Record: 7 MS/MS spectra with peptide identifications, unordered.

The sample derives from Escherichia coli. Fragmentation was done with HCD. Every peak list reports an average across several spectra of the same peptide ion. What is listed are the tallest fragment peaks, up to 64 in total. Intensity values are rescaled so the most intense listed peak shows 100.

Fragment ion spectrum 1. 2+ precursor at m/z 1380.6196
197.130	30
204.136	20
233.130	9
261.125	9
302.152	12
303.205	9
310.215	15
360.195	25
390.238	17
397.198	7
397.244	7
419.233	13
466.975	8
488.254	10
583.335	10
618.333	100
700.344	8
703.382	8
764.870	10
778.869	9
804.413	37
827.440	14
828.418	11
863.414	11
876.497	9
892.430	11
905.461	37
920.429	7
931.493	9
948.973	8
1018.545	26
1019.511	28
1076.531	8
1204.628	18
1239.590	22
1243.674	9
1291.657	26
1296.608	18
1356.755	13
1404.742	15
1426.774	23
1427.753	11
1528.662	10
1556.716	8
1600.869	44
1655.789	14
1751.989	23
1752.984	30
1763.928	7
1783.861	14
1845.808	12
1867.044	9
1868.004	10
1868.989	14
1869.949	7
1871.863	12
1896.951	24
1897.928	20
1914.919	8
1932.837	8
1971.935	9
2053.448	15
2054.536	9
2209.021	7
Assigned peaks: y(2)+ +GK 204.136, y(3)+ +V 303.205, y(4)+ +S 390.238, y(6)+ +PM 618.333, y(7)+ +W 804.413, y(8)+ +T 905.461, y(9)+ +L 1018.545, y(10)+ +W 1204.628, y(11)+ +S 1291.657, y(12)+ +L 1404.742, y(14)+ +PV 1600.869, y(15)+ +Y 1763.928, internal PVL 310.215, internal YPV 360.195, internal PVLS 397.244, internal SWLT 488.254, internal PVLSW 583.335
Peptide matches:
#1 DDGGDM[Oxidation]ADGFYPVLSWLTWPMSVGK (0.99)

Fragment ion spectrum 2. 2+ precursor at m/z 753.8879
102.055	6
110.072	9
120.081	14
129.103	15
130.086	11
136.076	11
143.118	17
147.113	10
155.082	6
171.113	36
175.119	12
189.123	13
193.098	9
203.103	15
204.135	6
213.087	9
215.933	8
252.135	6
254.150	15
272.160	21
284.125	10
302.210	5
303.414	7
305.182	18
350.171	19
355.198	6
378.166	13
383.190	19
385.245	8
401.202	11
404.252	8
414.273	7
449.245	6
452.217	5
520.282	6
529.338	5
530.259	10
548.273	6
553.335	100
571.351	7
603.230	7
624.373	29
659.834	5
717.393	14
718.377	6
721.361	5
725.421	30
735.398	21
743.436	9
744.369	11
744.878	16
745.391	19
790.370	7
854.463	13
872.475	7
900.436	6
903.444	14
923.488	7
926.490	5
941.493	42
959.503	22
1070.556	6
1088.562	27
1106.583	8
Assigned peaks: y(1)+ +K[Acetyl] 189.123, y(2)+ +L 302.210, y(5)+ +PAT 571.351, y(7)+ +TA 743.436, y(8)+ +E 872.475, y(9)+ +S 959.503, y(10)+ +F 1106.583, b(2)+ +VA 171.113, b(3)+ +T 272.160, b(4)+ +E 401.202, b(5)+ +F 548.273, y(3)-H2O+ 385.245, y(5)-H2O+ 553.335, y(6)-H2O+ 624.373, y(7)-H2O+ 725.421, y(8)-H2O+ 854.463, y(9)-H2O+ 941.493, y(10)-H2O+ 1088.562, y(12)-H2O++ 659.834, b(3)-H2O+ 254.150, b(4)-H2O+ 383.190, b(5)-H2O+ 530.259, a(2)+ 143.118, a(5)+ 520.282, p-H2O++ 744.878, internal TEF 378.166, E immonium 102.055, F immonium 120.081, p-H2O++ isotope 745.391
Peptide matches:
#1 VATEFSETAPATLK[Acetyl] (0.99)

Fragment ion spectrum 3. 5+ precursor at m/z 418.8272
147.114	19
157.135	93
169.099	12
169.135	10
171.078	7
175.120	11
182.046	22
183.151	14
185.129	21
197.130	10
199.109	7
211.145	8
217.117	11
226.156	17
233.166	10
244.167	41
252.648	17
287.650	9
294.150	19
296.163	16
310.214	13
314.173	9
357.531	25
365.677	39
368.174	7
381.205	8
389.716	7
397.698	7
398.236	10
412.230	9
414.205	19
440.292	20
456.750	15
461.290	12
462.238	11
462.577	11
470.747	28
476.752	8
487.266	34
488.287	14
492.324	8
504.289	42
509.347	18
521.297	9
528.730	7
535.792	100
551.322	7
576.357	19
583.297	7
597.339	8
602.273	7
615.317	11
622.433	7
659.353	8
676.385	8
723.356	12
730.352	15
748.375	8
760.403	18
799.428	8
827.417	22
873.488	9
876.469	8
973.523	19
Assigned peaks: y(1)+ +K 147.114, y(5)+ 597.339, y(6)+ +Y 760.403, y(7)+ +L 873.488, y(9)++ +PA 521.297, b(6)+ 676.385, b(7)++ +F 412.230, b(8)++ +E 476.752, b(6)-NH3+ 659.353
Peptide matches:
#1 KKAYGQFEPPALYDHVVK (0.90)

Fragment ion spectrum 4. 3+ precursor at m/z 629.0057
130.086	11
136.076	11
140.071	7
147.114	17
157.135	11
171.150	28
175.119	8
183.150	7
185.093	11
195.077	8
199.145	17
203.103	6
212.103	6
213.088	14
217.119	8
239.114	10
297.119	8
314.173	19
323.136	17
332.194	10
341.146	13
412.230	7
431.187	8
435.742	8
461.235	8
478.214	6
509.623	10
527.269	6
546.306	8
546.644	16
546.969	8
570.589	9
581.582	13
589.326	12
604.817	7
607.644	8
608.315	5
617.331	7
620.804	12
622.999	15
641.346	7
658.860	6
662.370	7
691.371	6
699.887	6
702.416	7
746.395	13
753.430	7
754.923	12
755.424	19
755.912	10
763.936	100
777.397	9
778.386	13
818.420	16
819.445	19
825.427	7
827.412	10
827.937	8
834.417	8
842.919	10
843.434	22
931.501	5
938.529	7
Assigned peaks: y(1)+ +K 147.114, y(3)+ +AN 332.194, y(4)+ +E 461.235, y(5)+ +K 589.326, y(6)+ +L 702.416, y(11)++ 658.860, y(13)++ +PI 763.936, y(13)+++ 509.623, y(14)++ +Q 827.937, b(13)++ 777.397, y(1)-NH3+ 130.086, y(13)-H2O++ 754.923, y(13)-NH3++ 755.424, y(14)-NH3++ 819.445, b(2)-H2O+ 213.088, b(3)-H2O+ 341.146, a(2)+ 203.103, p-H2O+++ 622.999
Peptide matches:
#1 ETQPIDRETLLKEANK (0.99)

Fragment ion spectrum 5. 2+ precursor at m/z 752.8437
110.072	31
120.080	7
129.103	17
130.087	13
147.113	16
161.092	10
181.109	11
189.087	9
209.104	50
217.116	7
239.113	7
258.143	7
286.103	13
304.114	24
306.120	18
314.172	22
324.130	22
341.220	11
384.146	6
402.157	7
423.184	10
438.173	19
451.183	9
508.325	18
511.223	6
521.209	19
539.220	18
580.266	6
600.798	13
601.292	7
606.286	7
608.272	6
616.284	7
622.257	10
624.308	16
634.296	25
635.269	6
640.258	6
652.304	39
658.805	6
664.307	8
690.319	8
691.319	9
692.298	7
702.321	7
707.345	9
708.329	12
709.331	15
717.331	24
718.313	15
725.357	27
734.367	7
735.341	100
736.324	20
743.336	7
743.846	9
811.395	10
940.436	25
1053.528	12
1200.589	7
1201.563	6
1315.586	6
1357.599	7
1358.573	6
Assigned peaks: y(1)+ +K 147.113, y(9)+ 1201.563, y(9)++ 601.292, y(10)++ +D 658.805, y(11)++ +S 702.321, b(2)+ +TS 189.087, b(3)+ +D 304.114, b(4)+ +F 451.183, b(11)+ 1358.573, y(1)-H2O+ 129.103, y(1)-NH3+ 130.087, y(2)-H2O+ 258.143, y(5)-H2O+ 707.345, y(5)-NH3+ 708.329, b(3)-H2O+ 286.103, a(2)+ 161.092, a(4)+ 423.184, p-H2O++ 743.846, F immonium 120.080
Peptide matches:
#1 TSDFIESR[Deamidated]EYEK (0.99)

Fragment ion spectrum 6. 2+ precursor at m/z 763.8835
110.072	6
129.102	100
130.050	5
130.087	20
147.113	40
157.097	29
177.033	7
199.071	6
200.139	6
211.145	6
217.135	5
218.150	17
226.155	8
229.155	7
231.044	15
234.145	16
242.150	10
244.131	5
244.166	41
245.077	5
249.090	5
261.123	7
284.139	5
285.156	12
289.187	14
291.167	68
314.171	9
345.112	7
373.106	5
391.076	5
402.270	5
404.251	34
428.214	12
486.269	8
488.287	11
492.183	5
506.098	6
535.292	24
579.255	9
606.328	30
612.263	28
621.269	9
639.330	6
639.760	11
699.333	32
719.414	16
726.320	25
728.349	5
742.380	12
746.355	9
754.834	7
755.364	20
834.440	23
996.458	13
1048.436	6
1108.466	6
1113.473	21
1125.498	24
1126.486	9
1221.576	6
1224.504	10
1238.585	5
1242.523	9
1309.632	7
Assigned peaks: y(1)+ +K 147.113, y(2)+ +A 218.150, y(3)+ +A 289.187, y(4)+ +I 402.270, b(4)+ 639.330, b(8)+ 996.458, b(9)+ +E 1125.498, b(10)+ +I 1238.585, b(11)+ +A 1309.632, y(1)-H2O+ 129.102, y(1)-NH3+ 130.087, y(2)-H2O+ 200.139, b(9)-NH3+ 1108.466, p-NH3++ 755.364, b(9)+ isotope 1126.486
Peptide matches:
#1 RYY[Carbamyl]LGNADEIAAK (0.99)

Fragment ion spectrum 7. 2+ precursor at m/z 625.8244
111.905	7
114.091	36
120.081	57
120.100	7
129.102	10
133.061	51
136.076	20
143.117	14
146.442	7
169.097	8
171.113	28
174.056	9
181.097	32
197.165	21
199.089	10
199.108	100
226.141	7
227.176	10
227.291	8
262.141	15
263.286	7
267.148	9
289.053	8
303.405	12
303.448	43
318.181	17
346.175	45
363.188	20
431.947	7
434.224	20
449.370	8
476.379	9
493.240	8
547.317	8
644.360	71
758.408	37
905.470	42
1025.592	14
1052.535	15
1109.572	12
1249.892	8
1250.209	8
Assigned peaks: y(3)+ +SEK 363.188, y(4)+ +A 434.224, y(5)+ +I 547.317, y(6)+ +P 644.360, y(7)+ +N 758.408, y(8)+ +F 905.470, y(9)+ +F 1052.535, y(10)+ +G 1109.572, b(2)+ +[Acetyl]-VG 199.108, b(3)+ +F 346.175, b(4)+ +F 493.240, y(1)-H2O+ 129.102, b(2)-H2O+ 181.097, a(1)+ 114.091, a(2)+ 171.113, a(3)+ 318.181, F immonium 120.081
Peptide matches:
#1 [Acetyl]-VGFFNPIASEK (0.99)